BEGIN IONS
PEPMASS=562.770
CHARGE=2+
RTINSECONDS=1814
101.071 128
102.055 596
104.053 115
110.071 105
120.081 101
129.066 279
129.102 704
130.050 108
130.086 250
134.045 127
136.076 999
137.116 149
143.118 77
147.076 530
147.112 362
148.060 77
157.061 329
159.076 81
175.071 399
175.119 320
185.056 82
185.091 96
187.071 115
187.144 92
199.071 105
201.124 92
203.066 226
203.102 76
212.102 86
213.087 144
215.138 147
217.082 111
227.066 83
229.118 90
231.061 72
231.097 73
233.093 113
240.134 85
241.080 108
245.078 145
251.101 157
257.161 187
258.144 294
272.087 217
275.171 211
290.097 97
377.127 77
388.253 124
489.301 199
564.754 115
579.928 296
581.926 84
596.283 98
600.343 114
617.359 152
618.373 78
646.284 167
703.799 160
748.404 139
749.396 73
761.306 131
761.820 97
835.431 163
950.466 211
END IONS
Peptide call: SSN(+0.98)SMQTIQK (confidence 99%)
Formula: C44H77N13O19S
Monoisotopic mass: 1123.5179 Da
Bond coverage: 8 of 9
Organism: Homo sapiens
Measured neutral mass: 1123.525 Da
Order not fixed by the main ion series: none
What each peak is: 101.071 -> Imm-Q, 104.053 -> Imm-M, 129.102 -> y1-H2O, 130.086 -> y1-NH3, 147.076 -> a2, 147.112 -> y1, 157.061 -> b2-H2O, 175.071 -> b2, 257.161 -> y2-H2O, 258.144 -> y2-NH3, 272.087 -> b3-H2O, 275.171 -> y2, 290.097 -> b3, 377.127 -> b4, 388.253 -> y3, 489.301 -> y4, 617.359 -> y5, 748.404 -> y6, 835.431 -> y7, 950.466 -> y8

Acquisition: Origin (species): Homo sapiens. Conditions of this sample: material: breast tumour tissue (FFPE) spiked with super-SILAC mix. Ion dissociation was performed by HCD.